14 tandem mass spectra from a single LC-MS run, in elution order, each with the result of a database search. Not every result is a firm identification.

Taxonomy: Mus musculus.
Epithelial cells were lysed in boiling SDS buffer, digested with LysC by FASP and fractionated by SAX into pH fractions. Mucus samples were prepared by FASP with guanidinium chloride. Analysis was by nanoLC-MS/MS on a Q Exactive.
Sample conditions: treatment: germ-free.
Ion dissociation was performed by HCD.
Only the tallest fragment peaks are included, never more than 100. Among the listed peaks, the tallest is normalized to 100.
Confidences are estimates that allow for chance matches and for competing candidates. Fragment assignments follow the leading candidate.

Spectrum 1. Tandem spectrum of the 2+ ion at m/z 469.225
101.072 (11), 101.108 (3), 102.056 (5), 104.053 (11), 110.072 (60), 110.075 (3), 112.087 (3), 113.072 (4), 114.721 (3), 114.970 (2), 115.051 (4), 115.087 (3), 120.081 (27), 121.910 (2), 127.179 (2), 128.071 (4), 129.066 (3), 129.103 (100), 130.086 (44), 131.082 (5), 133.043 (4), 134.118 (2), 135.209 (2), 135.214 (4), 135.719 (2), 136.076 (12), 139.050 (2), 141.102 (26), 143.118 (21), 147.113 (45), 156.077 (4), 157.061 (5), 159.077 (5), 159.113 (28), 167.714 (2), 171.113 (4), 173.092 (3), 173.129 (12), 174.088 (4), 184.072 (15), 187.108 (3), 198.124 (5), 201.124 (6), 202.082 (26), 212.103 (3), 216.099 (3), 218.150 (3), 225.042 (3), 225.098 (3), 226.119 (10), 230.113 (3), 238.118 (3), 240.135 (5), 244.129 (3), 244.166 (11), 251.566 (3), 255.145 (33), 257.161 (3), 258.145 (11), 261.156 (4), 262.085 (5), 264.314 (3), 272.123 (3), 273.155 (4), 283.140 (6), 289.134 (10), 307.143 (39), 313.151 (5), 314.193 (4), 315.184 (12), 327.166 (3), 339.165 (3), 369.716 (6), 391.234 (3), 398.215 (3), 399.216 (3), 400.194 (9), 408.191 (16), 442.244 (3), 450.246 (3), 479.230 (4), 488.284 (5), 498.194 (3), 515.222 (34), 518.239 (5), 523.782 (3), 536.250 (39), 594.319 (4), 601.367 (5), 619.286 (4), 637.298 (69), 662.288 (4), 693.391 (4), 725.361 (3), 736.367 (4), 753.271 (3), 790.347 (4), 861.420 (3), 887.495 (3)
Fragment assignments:
147.113 y1
307.143 y2
408.191 y3
479.230 y4
536.250 y5
637.298 y6
736.367 y7
115.051 b2
202.082 b3
129.103 y1-H2O
130.086 y1-NH3
289.134 y2-H2O
518.239 y5-H2O
619.286 y6-H2O
184.072 b3-H2O
283.140 b4-H2O
174.088 a3
212.103 internal TGA-H2O
226.119 internal GSV-H2O
230.113 internal TGA
240.135 internal VTG-H2O
244.129 internal GSV
258.145 internal VTG
101.108 imm. K
133.043 imm. C(cam)
Sequence: GGSVTGATC(cam)K
Conf.: 99%
Monoisotopic mass: 936.4335 Da | Neutral mass: 936.435 Da

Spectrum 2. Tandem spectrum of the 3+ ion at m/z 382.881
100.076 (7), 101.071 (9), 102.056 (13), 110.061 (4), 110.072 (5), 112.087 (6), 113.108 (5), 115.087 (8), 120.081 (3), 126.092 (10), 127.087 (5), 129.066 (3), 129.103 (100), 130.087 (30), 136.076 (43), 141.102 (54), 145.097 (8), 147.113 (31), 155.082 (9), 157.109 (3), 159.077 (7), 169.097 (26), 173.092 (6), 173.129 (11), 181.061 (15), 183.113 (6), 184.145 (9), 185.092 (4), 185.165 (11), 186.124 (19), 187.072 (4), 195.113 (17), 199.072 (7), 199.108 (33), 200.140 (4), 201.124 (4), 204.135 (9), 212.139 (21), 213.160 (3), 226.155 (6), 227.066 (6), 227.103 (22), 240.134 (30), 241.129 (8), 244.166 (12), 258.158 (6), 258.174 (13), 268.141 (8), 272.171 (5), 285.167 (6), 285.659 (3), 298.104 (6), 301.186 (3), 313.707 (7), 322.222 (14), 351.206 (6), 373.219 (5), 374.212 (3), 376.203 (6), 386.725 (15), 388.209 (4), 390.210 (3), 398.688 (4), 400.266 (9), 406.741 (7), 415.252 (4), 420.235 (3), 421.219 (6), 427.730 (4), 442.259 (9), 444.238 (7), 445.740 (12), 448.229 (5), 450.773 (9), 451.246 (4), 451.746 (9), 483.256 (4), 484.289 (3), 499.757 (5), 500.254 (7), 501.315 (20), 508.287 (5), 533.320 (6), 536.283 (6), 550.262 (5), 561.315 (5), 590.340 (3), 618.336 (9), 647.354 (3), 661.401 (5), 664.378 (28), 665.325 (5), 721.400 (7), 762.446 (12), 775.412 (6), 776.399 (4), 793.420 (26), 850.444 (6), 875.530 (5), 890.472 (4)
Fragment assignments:
147.113 y1
244.166 y2
400.266 y3
501.315 y4
664.378 y5
793.420 y6
890.472 y7
445.740 y7++
129.066 b1
483.256 b4
129.103 y1-H2O
130.087 y1-NH3
226.155 y2-H2O
484.289 y4-NH3
647.354 y5-NH3
775.412 y6-H2O
776.399 y6-NH3
388.209 y6-H2O++
240.134 b2-NH3
120.081 b2-H2O++
169.097 b3-NH3++
101.071 a1
421.219 internal YTR
550.262 internal EYTR
102.056 imm. E
112.087 imm. R-NH3
136.076 imm. Y
Sequence: (cam)-AKPEYTRPK
Conf.: 85%
Other possibilities: AK(cam)PEYTRPK 5%
Positional isomers that this scan does not fully resolve.
Monoisotopic mass: 1145.6193 Da | Neutral mass: 1145.621 Da

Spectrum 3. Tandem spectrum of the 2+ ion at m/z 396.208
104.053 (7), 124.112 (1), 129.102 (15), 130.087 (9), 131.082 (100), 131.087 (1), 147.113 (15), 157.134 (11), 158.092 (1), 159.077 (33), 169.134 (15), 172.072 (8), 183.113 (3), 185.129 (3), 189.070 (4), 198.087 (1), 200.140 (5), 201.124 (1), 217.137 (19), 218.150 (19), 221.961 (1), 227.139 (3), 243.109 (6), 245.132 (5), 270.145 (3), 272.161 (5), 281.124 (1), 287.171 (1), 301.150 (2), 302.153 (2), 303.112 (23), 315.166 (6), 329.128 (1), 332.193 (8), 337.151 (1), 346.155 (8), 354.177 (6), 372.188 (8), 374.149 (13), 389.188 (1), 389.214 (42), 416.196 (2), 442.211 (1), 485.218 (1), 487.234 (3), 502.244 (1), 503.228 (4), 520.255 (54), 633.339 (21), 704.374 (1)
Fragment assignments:
147.113 y1
218.150 y2
332.193 y3
389.214 y4
520.255 y5
633.339 y6
704.374 y7
159.077 b2
272.161 b3
129.102 y1-H2O
130.087 y1-NH3
200.140 y2-H2O
201.124 y2-NH3
315.166 y3-NH3
372.188 y4-NH3
503.228 y5-NH3
442.211 b5-H2O
131.082 a2
157.134 internal AI-CO
172.072 internal GN
185.129 internal AI
189.070 internal MG
217.137 internal IM-CO
243.109 internal GNA
245.132 internal IM
302.153 internal IMG
303.112 internal MGN
374.149 internal MGNA
416.196 internal IMGN
104.053 imm. M
Sequence: SAIMGNAK
Conf.: 99%
Monoisotopic mass: 790.4007 Da | Neutral mass: 790.401 Da

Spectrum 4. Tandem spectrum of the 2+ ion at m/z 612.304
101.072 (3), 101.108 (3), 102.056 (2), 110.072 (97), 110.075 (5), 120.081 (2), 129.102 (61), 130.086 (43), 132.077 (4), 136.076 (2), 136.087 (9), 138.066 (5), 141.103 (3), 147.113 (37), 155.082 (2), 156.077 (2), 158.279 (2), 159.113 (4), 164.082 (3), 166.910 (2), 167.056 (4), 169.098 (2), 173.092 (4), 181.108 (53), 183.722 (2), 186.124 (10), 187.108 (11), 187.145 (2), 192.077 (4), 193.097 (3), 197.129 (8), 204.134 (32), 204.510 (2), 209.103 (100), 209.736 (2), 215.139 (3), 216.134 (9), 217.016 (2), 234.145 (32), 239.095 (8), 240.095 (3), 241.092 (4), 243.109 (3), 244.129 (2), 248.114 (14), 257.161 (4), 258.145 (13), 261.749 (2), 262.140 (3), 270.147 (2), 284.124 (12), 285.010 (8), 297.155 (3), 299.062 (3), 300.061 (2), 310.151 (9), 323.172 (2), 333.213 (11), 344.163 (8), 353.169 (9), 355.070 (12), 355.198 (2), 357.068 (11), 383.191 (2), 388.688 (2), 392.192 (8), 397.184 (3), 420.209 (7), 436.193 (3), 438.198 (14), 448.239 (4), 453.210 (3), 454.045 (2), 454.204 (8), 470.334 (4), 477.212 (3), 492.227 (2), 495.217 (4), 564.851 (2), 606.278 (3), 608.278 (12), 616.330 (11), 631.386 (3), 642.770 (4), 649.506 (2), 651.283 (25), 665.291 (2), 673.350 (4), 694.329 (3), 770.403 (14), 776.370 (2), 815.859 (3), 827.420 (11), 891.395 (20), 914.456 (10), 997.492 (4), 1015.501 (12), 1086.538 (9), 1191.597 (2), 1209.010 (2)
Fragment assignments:
147.113 y1
234.145 y2
333.213 y3
448.239 y4
616.330 y6
673.350 y7
770.403 y8
827.420 y9
914.456 y10
1015.501 y11
1086.538 y12
209.103 b2
310.151 b3
397.184 b4
454.204 b5
608.278 b7
353.169 b8++
776.370 b9
388.688 b9++
891.395 b10
129.102 y1-H2O
130.086 y1-NH3
216.134 y2-H2O
997.492 y11-H2O
436.193 b5-H2O
344.163 b8-H2O++
181.108 a2
141.103 internal PA-CO
155.082 internal GP
159.113 internal VS-CO
169.098 internal PA
173.092 internal AT
187.108 internal VS
284.124 internal PAD
323.172 internal PGPA
383.191 internal PADV
438.198 internal PGPAD
101.108 imm. K
110.072 imm. H
Sequence: HATSGPGPADVSK
Conf.: 99%
Monoisotopic mass: 1222.5942 Da | Neutral mass: 1222.593 Da

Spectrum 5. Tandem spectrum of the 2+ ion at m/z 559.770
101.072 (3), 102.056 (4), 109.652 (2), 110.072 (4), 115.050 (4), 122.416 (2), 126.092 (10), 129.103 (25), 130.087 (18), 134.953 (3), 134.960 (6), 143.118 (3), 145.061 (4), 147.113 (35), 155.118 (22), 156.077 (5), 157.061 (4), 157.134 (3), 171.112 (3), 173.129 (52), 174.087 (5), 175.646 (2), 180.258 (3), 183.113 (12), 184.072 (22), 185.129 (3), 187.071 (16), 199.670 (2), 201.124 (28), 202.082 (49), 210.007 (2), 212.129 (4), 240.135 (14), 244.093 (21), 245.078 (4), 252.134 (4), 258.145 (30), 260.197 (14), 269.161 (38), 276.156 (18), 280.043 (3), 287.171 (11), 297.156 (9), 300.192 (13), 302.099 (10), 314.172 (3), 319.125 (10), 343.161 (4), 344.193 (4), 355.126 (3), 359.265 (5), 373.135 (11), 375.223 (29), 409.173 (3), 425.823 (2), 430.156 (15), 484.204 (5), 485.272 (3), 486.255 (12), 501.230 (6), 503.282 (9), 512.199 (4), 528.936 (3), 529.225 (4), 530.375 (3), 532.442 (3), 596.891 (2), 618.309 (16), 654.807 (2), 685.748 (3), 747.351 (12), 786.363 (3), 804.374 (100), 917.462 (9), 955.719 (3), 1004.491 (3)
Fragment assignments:
147.113 y1
276.156 y2
375.223 y3
503.282 y4
618.309 y5
747.351 y6
804.374 y7
917.462 y8
1004.491 y9
115.050 b2
202.082 b3
501.230 b6
129.103 y1-H2O
130.087 y1-NH3
258.145 y2-H2O
485.272 y4-H2O
486.255 y4-NH3
786.363 y7-H2O
184.072 b3-H2O
297.156 b4-H2O
174.087 a3
143.118 internal LG-CO
145.061 internal GS
171.112 internal LG
173.129 internal SL-CO
183.113 internal SL-H2O
187.071 internal GE
201.124 internal SL
244.093 internal N(deam)Q
245.078 internal EN(deam)
302.099 internal GEN(deam)
343.161 internal N(deam)QV
355.126 internal EN(deam)Q-H2O
373.135 internal EN(deam)Q
430.156 internal GEN(deam)Q
101.072 imm. Q
102.056 imm. E
Sequence: GGSLGEN(deam)QVEK
Conf.: 99%
Monoisotopic mass: 1117.5251 Da | Neutral mass: 1117.525 Da

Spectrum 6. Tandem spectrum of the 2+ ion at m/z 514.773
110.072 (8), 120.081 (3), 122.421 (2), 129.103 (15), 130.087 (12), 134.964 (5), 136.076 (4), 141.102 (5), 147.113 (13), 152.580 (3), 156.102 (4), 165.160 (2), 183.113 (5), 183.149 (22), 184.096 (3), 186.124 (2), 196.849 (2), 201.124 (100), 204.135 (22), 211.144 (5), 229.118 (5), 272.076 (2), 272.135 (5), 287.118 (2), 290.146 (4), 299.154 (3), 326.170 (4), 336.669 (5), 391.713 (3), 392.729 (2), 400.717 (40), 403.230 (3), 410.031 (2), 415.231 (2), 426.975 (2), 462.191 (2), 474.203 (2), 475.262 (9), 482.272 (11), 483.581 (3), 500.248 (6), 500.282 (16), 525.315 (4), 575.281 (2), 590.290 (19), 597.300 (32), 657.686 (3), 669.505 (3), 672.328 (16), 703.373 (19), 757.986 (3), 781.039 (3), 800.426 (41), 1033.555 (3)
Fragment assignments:
147.113 y1
204.135 y2
475.262 y4
590.290 y5
703.373 y6
800.426 y7
400.717 y7++
229.118 b2
326.170 b3
129.103 y1-H2O
130.087 y1-NH3
186.124 y2-H2O
391.713 y7-H2O++
201.124 a2
183.149 internal IP-CO
211.144 internal IP
272.135 internal DR
482.272 internal PLDR
500.248 internal LDRN(deam)
597.300 internal PLDRN(deam)
Sequence: DIPLDRN(deam)GK
Conf.: 98%
Monoisotopic mass: 1027.5298 Da | Neutral mass: 1027.531 Da

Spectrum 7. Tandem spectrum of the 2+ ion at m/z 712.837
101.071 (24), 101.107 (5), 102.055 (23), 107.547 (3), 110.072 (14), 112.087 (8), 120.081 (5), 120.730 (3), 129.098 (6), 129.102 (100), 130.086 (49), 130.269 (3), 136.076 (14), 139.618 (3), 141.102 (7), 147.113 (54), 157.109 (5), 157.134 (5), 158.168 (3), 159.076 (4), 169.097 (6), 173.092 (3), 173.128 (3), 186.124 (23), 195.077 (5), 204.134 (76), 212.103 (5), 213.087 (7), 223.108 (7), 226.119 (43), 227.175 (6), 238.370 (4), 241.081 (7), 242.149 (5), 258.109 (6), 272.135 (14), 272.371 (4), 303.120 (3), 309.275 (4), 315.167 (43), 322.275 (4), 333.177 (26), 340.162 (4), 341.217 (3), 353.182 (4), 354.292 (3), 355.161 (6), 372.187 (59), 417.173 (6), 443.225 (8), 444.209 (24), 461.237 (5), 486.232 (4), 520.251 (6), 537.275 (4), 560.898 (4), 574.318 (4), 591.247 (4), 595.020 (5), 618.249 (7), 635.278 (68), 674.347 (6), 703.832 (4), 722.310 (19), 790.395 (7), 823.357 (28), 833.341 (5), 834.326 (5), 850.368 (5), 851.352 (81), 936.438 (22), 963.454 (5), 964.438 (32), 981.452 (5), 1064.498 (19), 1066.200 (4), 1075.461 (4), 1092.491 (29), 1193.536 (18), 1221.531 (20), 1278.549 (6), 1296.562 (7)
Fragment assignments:
147.113 y1
204.134 y2
333.177 y3
461.237 y4
574.318 y5
790.395 y7
272.135 b2
520.251 b4
635.278 b5
722.310 b6
851.352 b7
964.438 b8
1092.491 b9
1221.531 b10
1278.549 b11
129.102 y1-H2O
130.086 y1-NH3
186.124 y2-H2O
315.167 y3-H2O
443.225 y4-H2O
444.209 y4-NH3
618.249 b5-NH3
833.341 b7-H2O
834.326 b7-NH3
417.173 b7-H2O++
1075.461 b9-NH3
823.357 a7
936.438 a8
1064.498 a9
1193.536 a10
703.832 precursor-H2O++
242.149 internal LQ
258.109 internal QE
101.071 imm. Q
101.107 imm. K
102.055 imm. E
112.087 imm. R-NH3
120.081 imm. F
Sequence: RDFTDSQ(deam)LQEGK
Conf.: 99%
Monoisotopic mass: 1423.6579 Da | Neutral mass: 1423.659 Da

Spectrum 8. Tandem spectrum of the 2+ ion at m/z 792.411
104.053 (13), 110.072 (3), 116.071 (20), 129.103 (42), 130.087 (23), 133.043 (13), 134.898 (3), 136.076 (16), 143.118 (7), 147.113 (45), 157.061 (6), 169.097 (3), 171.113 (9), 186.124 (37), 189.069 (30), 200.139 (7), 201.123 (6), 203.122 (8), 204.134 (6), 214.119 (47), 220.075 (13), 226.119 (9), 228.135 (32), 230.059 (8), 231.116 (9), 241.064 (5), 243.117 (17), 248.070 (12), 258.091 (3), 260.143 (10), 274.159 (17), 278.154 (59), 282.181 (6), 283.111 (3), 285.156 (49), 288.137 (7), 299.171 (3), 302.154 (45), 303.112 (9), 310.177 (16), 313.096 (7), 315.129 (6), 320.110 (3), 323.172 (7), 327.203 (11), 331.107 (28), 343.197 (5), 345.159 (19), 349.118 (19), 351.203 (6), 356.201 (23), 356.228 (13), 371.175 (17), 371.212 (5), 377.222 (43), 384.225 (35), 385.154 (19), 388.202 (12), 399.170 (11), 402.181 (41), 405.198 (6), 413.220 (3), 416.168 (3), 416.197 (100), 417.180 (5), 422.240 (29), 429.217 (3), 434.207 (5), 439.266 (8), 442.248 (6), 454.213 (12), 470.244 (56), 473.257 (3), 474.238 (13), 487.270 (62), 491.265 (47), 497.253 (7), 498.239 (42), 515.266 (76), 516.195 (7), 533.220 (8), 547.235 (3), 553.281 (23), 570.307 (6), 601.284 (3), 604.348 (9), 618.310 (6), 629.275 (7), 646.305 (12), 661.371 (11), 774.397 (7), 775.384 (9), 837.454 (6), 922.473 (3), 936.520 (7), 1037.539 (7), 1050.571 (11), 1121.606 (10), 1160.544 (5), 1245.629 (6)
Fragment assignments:
147.113 y1
310.177 y2
837.454 y7
936.520 y8
1050.571 y9
1121.606 y10
248.070 b2
349.118 b3
1160.544 b11
129.103 y1-H2O
130.087 y1-NH3
230.059 b2-H2O
331.107 b3-H2O
629.275 b6-H2O
133.043 a1
220.075 a2
136.076 imm. Y
Sequence: C(cam)STLANVGRSNIYK via the M+1 peak
Conf.: 85%
Other possibilities: none of these 15%
Monoisotopic mass: 1581.7933 Da | Neutral mass: 1582.807 Da (M+1 peak)

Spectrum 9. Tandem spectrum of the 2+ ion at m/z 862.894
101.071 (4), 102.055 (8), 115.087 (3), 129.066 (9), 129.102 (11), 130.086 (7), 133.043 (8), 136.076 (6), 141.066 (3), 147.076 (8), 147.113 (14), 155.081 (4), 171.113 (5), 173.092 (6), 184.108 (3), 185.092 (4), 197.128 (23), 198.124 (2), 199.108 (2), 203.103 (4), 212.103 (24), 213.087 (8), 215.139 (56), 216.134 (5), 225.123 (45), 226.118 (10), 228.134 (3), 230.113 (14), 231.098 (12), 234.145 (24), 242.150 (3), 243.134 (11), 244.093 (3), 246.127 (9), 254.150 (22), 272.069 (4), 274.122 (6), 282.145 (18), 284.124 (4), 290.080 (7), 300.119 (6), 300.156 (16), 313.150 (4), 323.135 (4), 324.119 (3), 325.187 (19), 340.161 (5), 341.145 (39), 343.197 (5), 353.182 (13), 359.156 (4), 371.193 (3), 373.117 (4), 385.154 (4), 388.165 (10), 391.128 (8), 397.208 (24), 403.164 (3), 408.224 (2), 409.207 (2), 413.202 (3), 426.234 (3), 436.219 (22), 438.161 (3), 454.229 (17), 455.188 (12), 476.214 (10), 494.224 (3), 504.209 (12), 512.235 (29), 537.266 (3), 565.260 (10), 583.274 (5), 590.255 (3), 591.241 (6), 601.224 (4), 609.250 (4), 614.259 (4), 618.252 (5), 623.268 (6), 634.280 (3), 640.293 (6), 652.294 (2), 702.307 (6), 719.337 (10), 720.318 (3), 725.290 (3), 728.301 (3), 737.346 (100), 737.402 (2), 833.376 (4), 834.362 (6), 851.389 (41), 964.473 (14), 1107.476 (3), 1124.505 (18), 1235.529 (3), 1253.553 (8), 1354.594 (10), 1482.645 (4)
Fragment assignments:
147.113 y1
234.145 y2
397.208 y3
512.235 y4
640.293 y5
737.346 y6
851.389 y7
964.473 y8
1124.505 y9
1253.553 y10
1354.594 y11
1482.645 y13
243.134 b2
300.156 b3
371.193 b4
129.102 y1-H2O
130.086 y1-NH3
216.134 y2-H2O
494.224 y4-H2O
623.268 y5-NH3
719.337 y6-H2O
720.318 y6-NH3
833.376 y7-H2O
834.362 y7-NH3
1107.476 y9-NH3
1235.529 y10-H2O
225.123 b2-H2O
282.145 b3-H2O
353.182 b4-H2O
454.229 b5-H2O
583.274 b6-H2O
102.055 a1
215.139 a2
343.197 a4
129.066 internal GA
155.081 internal AT-H2O
171.113 internal LG
173.092 internal AT
184.108 internal NP-CO
198.124 internal PQ-CO
203.103 internal TE-CO
212.103 internal NP
213.087 internal TE-H2O
226.118 internal PQ
228.134 internal IN
230.113 internal GAT
231.098 internal TE
242.150 internal LGA
244.093 internal QD
246.127 internal C(cam)I-CO
272.069 internal EC(cam)-H2O
274.122 internal C(cam)I
290.080 internal EC(cam)
325.187 internal INP
340.161 internal NPQ
341.145 internal PQD
359.156 internal GATE
373.117 internal TEC(cam)-H2O
385.154 internal EC(cam)I-H2O
388.165 internal C(cam)IN
391.128 internal TEC(cam)
403.164 internal EC(cam)I
455.188 internal NPQD
504.209 internal TEC(cam)I
591.241 internal PQDYS
101.071 imm. Q
133.043 imm. C(cam)
136.076 imm. Y
Sequence: ELGATEC(cam)INPQDYSK
Conf.: 99%
Monoisotopic mass: 1723.7723 Da | Neutral mass: 1723.773 Da

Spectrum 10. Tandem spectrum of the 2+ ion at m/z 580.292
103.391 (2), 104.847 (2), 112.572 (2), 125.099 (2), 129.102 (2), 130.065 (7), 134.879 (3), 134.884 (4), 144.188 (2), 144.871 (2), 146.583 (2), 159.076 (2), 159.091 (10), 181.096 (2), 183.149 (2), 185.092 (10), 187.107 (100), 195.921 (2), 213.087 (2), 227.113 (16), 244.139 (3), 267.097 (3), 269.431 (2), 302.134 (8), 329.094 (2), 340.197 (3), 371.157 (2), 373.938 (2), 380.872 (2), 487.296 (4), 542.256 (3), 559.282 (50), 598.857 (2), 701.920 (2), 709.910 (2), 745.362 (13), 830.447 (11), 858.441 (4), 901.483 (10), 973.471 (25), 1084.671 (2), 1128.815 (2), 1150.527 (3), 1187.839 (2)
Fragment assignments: none made
Sequence: no reliable match
Neutral mass: 1158.569 Da

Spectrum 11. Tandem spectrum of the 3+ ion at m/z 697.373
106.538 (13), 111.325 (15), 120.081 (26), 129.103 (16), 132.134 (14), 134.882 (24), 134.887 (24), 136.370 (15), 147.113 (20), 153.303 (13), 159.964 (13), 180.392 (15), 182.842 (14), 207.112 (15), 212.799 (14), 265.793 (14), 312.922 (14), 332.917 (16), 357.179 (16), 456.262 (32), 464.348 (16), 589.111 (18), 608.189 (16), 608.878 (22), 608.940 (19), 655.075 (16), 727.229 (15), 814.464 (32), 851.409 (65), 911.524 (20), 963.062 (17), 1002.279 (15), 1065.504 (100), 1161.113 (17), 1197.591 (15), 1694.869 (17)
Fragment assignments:
147.113 y1
814.464 y7
911.524 y8
456.262 y8++
1065.504 b9
129.103 y1-H2O
357.179 internal QEV
120.081 imm. F
Sequence: VDMRTISFDIPPQEVLTK via the M+1 peak
Conf.: 60%
Other possibilities: none of these 40%
Neutral mass: 2089.097 Da (M+1 peak)

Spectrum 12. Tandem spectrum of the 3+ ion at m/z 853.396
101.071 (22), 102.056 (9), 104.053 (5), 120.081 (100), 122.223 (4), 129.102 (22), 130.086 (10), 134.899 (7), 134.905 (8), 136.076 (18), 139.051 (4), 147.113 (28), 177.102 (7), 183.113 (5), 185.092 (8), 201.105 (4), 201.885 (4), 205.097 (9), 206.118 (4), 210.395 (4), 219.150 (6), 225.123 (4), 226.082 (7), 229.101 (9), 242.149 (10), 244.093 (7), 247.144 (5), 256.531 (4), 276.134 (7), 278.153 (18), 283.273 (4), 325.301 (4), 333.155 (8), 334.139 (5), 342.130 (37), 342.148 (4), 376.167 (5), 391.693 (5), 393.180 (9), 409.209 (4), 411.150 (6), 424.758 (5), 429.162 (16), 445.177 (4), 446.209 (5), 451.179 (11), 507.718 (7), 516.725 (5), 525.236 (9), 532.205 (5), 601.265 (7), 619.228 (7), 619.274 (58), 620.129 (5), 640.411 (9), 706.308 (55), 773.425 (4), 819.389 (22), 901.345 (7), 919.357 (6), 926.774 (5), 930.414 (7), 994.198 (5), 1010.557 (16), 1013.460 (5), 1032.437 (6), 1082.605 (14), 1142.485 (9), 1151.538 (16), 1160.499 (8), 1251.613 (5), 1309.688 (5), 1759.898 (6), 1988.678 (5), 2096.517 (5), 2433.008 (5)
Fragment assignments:
147.113 y1
278.153 y2
393.180 y3
619.274 y5
706.308 y6
819.389 y7
1151.538 y10
244.093 b2
919.357 b7
1032.437 b8
516.725 b8++
1160.499 b9
129.102 y1-H2O
130.086 y1-NH3
601.265 y5-H2O
930.414 y8-NH3
226.082 b2-H2O
901.345 b7-H2O
451.179 b7-H2O++
507.718 b8-H2O++
1142.485 b9-H2O
102.056 a1
177.102 internal FG-CO
185.092 internal SP
205.097 internal FG
219.150 internal VF-CO
242.149 internal LQ
247.144 internal VF
276.134 internal FQ
333.155 internal GFQ
342.130 internal PED
429.162 internal SPED
101.071 imm. Q
104.053 imm. M
120.081 imm. F
Sequence: ENEM(ox)RENLQVFGFQLSPEDMK via the M+1 peak
Conf.: 99%
Monoisotopic mass: 2556.1625 Da | Neutral mass: 2557.166 Da (M+1 peak)

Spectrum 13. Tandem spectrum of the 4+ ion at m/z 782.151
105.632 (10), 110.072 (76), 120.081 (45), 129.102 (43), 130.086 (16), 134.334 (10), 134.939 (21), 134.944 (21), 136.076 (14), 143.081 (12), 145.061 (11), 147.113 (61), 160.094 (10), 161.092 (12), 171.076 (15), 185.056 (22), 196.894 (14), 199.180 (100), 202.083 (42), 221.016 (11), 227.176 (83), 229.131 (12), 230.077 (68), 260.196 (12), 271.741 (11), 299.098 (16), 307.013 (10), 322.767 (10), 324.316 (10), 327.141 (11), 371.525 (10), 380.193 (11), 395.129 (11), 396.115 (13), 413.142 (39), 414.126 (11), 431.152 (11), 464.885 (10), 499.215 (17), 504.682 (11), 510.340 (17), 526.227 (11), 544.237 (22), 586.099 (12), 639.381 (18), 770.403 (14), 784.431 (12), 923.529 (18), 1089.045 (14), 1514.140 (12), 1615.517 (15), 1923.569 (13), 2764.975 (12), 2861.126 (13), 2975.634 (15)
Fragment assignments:
147.113 y1
260.196 y2
510.340 y4
639.381 y5
923.529 y8
230.077 b2
431.152 b4
544.237 b5
770.403 b7
129.102 y1-H2O
130.086 y1-NH3
299.098 b3-H2O
413.142 b4-H2O
414.126 b4-NH3
526.227 b5-H2O
202.083 a2
380.193 internal EHI
110.072 imm. H
Sequence: DNSNIILLGDSQGDLRM(ox)ADGVANVEHILK via the M+2 peak
Conf.: 90%
Monoisotopic mass: 3122.5666 Da | Neutral mass: 3124.575 Da (M+2 peak)

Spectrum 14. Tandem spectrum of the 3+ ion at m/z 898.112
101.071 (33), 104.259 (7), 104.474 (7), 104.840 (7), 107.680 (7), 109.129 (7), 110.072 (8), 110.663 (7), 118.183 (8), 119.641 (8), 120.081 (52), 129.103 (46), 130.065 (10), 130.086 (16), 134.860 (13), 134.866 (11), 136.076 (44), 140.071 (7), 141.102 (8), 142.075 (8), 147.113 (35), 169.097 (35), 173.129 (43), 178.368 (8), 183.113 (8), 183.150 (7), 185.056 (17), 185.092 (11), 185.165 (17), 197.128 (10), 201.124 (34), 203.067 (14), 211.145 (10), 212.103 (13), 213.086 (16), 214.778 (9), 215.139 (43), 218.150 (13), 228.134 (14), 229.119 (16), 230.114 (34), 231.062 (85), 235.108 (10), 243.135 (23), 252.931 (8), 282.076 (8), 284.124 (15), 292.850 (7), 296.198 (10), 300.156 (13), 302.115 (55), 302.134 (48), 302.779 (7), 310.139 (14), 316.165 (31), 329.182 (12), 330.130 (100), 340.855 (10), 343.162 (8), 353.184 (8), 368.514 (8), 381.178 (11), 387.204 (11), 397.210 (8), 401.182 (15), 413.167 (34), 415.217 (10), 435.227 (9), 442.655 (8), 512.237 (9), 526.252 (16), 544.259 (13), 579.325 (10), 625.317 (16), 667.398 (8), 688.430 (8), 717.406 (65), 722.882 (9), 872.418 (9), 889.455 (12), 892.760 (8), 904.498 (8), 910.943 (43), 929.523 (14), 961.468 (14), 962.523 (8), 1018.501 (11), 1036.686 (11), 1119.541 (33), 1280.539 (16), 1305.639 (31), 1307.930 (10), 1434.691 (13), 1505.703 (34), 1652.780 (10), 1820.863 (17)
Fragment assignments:
147.113 y1
717.406 y5
889.455 y7
1018.501 y8
1119.541 y9
1305.639 y11
1434.691 y12
1505.703 y13
1652.780 y14
1820.863 y16
910.943 y16++
961.468 y17++
231.062 b2
330.130 b3
544.259 b5
129.103 y1-H2O
130.086 y1-NH3
872.418 y7-NH3
526.252 b5-H2O
625.317 b6-H2O
203.067 a2
302.134 a3
316.165 internal PAF
329.182 internal TVQ
387.204 internal PAFA
101.071 imm. Q
120.081 imm. F
Sequence: N(deam)DVITVQTPAFAESVTEGDVRWEK
Conf.: 98%
Monoisotopic mass: 2691.3028 Da | Neutral mass: 2691.314 Da